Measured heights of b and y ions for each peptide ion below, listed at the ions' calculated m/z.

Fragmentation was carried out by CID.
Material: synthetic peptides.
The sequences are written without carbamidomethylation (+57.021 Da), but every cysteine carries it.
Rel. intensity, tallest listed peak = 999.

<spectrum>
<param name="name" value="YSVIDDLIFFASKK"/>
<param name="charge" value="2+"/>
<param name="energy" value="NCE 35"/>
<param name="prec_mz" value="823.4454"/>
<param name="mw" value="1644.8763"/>
<mz>251.103 275.208 350.171 362.240 433.277 463.255 534.808 578.282 580.345 592.322 648.864 693.309 698.398 727.414 741.914 806.393 840.498 919.477 953.582 1066.546 1068.609 1183.636 1213.614 1284.651 1296.720 1371.683 1395.788 1482.820 1499.778</mz>
<I>20 10 70 80 120 50 20 60 250 60 340 70 549 769 300 70 410 50 340 30 460 999 30 30 480 10 80 20 20</I>
<annotation>"b2" "y2" "b3" "y3" "y4" "b4" "y9^2" "b5" "y5" "y10^2" "y11^2" "b6" "y12^2" "y6" "y13^2" "b7" "y7" "b8" "y8" "b9" "y9" "y10" "b10" "b11" "y11" "b12" "y12" "y13" "b13"</annotation>
</spectrum>

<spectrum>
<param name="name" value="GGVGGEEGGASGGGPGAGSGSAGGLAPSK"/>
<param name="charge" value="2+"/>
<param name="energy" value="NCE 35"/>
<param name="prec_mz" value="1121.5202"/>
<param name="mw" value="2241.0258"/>
<mz>331.198 402.235 457.204 515.319 558.786 572.340 586.247 607.312 629.362 643.268 664.334 692.844 700.399 771.327 787.431 800.390 828.900 844.452 858.359 893.422 915.380 931.484 957.943 972.402 986.454 988.506 1014.964 1029.423 1059.543 1064.499 1183.497 1213.617 1254.535 1270.639 1311.556 1327.660 1384.682 1398.588 1455.609 1471.714 1542.751 1599.772 1613.679 1656.794 1670.700 1727.722 1785.836 1840.806 1911.843</mz>
<I>161 258 32 161 32 161 97 226 161 64 64 129 161 129 129 32 129 290 129 193 64 290 161 161 129 999 516 290 354 97 129 999 258 516 97 322 774 64 97 580 290 161 193 419 32 32 129 387 967</I>
<annotation>"y3" "y4" "b6" "y5" "y14^2" "y6" "b7" "y15^2" "y7" "b8" "y17^2" "y18^2" "y8" "b10" "y9" "y21^2" "y22^2" "y10" "b11" "y23^2" "b12" "y11" "y24^2" "b13" "y25^2" "y12" "y26^2" "b14" "y13" "y27^2" "b16" "y15" "b17" "y16" "b18" "y17" "y18" "b19" "b20" "y19" "y20" "y21" "b22" "y22" "b23" "b24" "y23" "b25" "b26"</annotation>
</spectrum>

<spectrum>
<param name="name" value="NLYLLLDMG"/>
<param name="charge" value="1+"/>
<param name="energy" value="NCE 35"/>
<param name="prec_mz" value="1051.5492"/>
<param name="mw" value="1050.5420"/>
<mz>391.198 504.282 548.275 617.366 661.359 730.450 824.422 845.477 976.517</mz>
<I>70 90 30 190 50 310 40 589 999</I>
<annotation>"b3" "b4" "y5" "b5" "y6" "b6" "y7" "b7" "b8"</annotation>
</spectrum>

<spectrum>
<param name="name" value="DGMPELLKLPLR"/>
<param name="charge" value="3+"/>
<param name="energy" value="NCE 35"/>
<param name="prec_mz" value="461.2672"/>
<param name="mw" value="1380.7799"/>
<mz>304.096 385.256 442.731 539.853 605.373 633.884</mz>
<I>50 10 30 999 70 10</I>
<annotation>"b3" "y3" "b8^2" "y9^2" "y10^2" "y11^2"</annotation>
</spectrum>

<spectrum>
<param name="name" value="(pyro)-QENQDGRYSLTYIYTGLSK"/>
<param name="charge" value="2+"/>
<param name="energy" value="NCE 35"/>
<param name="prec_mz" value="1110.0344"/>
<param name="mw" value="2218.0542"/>
<mz>347.229 404.250 483.183 505.298 523.282 531.218 598.210 638.284 668.361 719.815 776.357 781.445 782.922 811.333 857.889 908.413 936.924 944.509 974.396 989.997 993.466 1036.982 1045.556 1061.428 1158.641 1174.512 1245.672 1275.560 1408.736 1438.623 1551.707 1621.858 1714.771 1815.818 1872.840 1985.924</mz>
<I>20 90 10 150 10 10 30 60 300 20 50 130 70 999 10 30 10 110 90 170 10 20 120 80 50 170 50 220 50 290 440 20 160 80 50 100</I>
<annotation>"y3" "y4" "b4" "y5" "y9^2" "b9^2" "b5" "b11^2" "y6" "b12^2" "b13^2" "y7" "y13^2" "b7" "b14^2" "b15^2" "b16^2" "y8" "b8" "y17^2" "b17^2" "b18^2" "y9" "b9" "y10" "b10" "y11" "b11" "y12" "b12" "b13" "y14" "b14" "b15" "b16" "b17"</annotation>
</spectrum>

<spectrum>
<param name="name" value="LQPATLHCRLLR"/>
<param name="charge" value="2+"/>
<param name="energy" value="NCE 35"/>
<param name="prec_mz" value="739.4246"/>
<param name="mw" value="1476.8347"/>
<mz>242.150 288.203 339.203 381.219 401.287 427.743 461.234 484.285 511.287 534.808 539.285 557.388 570.327 595.827 618.853 624.372 652.369 682.883 717.419 761.430 854.478 921.461 967.562 1068.609 1077.562 1139.647 1190.646 1236.699 1303.730</mz>
<I>50 40 10 10 50 20 20 30 10 30 20 30 20 40 999 30 50 60 370 30 60 20 30 30 40 20 50 120 300</I>
<annotation>"b2" "y2" "b3" "b7^2" "y3" "y6^2" "b8^2" "y7^2" "b5" "y8^2" "b9^2" "y4" "y9^2" "b10^2" "y10^2" "b6" "b11^2" "y11^2" "y5" "b7" "y6" "b8" "y7" "y8" "b9" "y9" "b10" "y10" "b11"</annotation>
</spectrum>

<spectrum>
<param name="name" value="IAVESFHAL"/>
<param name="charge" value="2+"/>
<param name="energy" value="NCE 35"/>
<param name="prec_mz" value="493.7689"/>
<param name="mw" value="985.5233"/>
<mz>185.128 203.139 284.197 287.653 340.198 352.174 392.703 401.708 413.239 428.222 437.227 487.266 500.271 574.298 647.340 703.341 784.399 802.409 855.436 873.446</mz>
<I>280 30 100 20 50 20 120 460 160 110 130 110 20 350 170 589 70 999 30 170</I>
<annotation>"b2" "y2" "b3" "y5^2" "y3" "y6^2" "b7^2" "y7^2" "b4" "b8^2" "y8^2" "y4" "b5" "y5" "b6" "y6" "b7" "y7" "b8" "y8"</annotation>
</spectrum>

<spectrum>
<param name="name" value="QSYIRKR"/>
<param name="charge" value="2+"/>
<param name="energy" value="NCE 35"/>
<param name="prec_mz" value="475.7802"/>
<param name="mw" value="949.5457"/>
<mz>175.119 216.098 286.703 303.214 368.235 379.161 388.724 411.751 459.315 492.245 572.399 648.346 735.462 776.441 822.494</mz>
<I>599 30 20 140 110 450 60 90 999 10 40 80 50 799 10</I>
<annotation>"y1" "b2" "y4^2" "y2" "y5^2" "b3" "b6^2" "y6^2" "y3" "b4" "y4" "b5" "y5" "b6" "y6"</annotation>
</spectrum>

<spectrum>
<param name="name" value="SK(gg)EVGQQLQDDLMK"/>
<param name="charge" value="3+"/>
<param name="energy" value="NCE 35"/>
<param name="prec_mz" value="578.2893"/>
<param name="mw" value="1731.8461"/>
<mz>278.153 330.177 372.188 375.179 391.237 431.721 436.217 459.220 492.759 495.750 506.264 556.788 558.288 559.779 588.290 614.302 615.310 621.291 637.824 671.815 702.345 728.357 743.368 749.350 793.878 823.414 862.434 871.427 984.511 990.492</mz>
<I>50 100 190 100 30 210 410 120 729 170 100 180 250 200 70 70 90 340 110 60 160 120 220 999 260 10 410 190 50 80</I>
<annotation>"y2" "b2" "b6^2" "y6^2" "y3" "y7^2" "b7^2" "b3" "b8^2" "y8^2" "y4" "b9^2" "b4" "y9^2" "y10^2" "b10^2" "b5" "y5" "y11^2" "b11^2" "y12^2" "b12^2" "b6" "y6" "b13^2" "y13^2" "y7" "b7" "b8" "y8"</annotation>
</spectrum>

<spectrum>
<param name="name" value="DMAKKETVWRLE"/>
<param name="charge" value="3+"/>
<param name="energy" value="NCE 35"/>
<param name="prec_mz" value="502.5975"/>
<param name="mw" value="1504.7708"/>
<mz>247.075 261.145 287.655 302.166 318.112 351.700 352.176 402.700 417.246 446.207 452.234 466.745 530.793 545.273 574.302 594.840 603.325 623.324 630.359 679.866 695.879 702.393 703.344 803.441 804.392 932.484 1060.579</mz>
<I>160 40 20 20 80 20 30 330 100 60 50 90 80 60 40 170 649 80 999 40 20 150 220 60 80 30 20</I>
<annotation>"b2" "y2" "b5^2" "y4^2" "b3" "y5^2" "b6^2" "b7^2" "y3" "b4" "b8^2" "y7^2" "y8^2" "b9^2" "b5" "y9^2" "y4" "b10^2" "y10^2" "b11^2" "y11^2" "y5" "b6" "y6" "b7" "y7" "y8"</annotation>
</spectrum>

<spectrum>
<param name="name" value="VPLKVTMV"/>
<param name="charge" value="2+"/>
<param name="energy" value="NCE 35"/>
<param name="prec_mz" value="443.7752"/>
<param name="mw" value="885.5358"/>
<mz>197.128 249.127 310.213 345.715 350.174 385.236 394.241 537.376 577.338 638.424 690.422 769.464 787.475</mz>
<I>40 20 10 20 20 360 999 10 30 40 140 150 80</I>
<annotation>"b2" "y2" "b3" "y6^2" "y3" "b7^2" "y7^2" "b5" "y5" "b6" "y6" "b7" "y7"</annotation>
</spectrum>

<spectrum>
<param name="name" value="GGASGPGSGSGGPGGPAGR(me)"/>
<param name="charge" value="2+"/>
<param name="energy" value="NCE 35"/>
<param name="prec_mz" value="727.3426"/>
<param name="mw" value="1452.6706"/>
<mz>246.156 273.119 317.193 330.141 414.246 427.194 471.267 484.215 485.739 514.249 528.289 562.776 571.247 591.286 625.342 628.269 634.803 670.321 682.363 698.832 715.301 739.385 772.322 826.417 829.344 883.438 926.396 970.470 983.418 1027.492 1040.439 1124.544 1181.566 1208.529 1265.551 1268.598</mz>
<I>60 20 10 30 140 20 110 30 30 20 30 999 60 899 470 30 350 220 250 20 40 330 40 200 70 619 10 190 30 80 40 240 90 80 40 10</I>
<annotation>"y2" "b4" "y3" "b5" "y4" "b6" "y5" "b7" "y12^2" "y13^2" "y6" "y14^2" "b8" "y15^2" "y7" "b9" "y16^2" "y17^2" "y8" "y18^2" "b10" "y9" "b11" "y10" "b12" "y11" "b13" "y12" "b14" "y13" "b15" "y14" "y15" "b17" "b18" "y16"</annotation>
</spectrum>